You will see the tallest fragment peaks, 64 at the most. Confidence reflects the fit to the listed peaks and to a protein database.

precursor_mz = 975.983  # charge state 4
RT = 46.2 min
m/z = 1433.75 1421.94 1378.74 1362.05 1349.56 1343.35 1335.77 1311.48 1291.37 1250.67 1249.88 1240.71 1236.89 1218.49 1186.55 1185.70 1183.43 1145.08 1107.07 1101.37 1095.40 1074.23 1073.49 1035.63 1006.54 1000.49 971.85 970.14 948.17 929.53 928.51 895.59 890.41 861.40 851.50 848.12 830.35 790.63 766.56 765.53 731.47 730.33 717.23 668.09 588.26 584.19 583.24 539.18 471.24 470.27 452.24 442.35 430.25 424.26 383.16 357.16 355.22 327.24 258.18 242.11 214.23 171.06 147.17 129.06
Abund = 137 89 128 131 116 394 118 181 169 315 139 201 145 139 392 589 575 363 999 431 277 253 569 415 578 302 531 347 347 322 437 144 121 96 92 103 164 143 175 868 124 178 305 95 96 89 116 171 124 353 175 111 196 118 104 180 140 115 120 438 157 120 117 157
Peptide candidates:
1. IGALDLTNSSSSSSPTTTTHSPAASPPPHTAVLESAPADK (prob. 99%)
PTMs: none; Cleavages seen: 19 of 39; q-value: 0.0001; Species: Mus musculus; Precursor neutral mass: 3899.903 Da; Order not shown by the fragments: I1-G2, N8-S9, P15-S21, P22-S25, P28-T30, A31-V32, S35-A36, P37-D39
What each peak is: 129.06 y1-H2O, 147.17 y1, 171.06 b2, 242.11 b3, 327.24 a4, 355.22 b4, 430.25 y4, 452.24 b5-H2O, 470.27 b5, 471.24 b5 13C, 583.24 b6, 588.26 y6, 717.23 y7, 765.53 y15²⁺, 830.35 y8, 861.40 y26³⁺ or b18²⁺, 890.41 y27³⁺, 928.51 y19²⁺, 948.17 y29³⁺, 1000.49 y10, 1006.54 y31³⁺, 1073.49 y33³⁺, 1107.07 y34³⁺, 1291.37 y26²⁺, 1335.77 y13, 1421.94 y29²⁺

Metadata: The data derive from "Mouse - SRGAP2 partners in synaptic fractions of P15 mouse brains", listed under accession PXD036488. Sample source (organism): Mus musculus. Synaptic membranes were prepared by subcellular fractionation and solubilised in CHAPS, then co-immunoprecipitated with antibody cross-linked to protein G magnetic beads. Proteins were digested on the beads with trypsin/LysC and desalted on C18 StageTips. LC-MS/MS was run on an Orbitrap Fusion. Conditions of this sample: strain: Swiss; material: brain synaptic membrane fraction; time: postnatal day 15; extract: co-immunoprecipitation, on-bead tryptic digest. The protein sample was treated with trypsin for digestion. Measured on Orbitrap Fusion (HCD). Fragment m/z values are accurate only to about 0.5.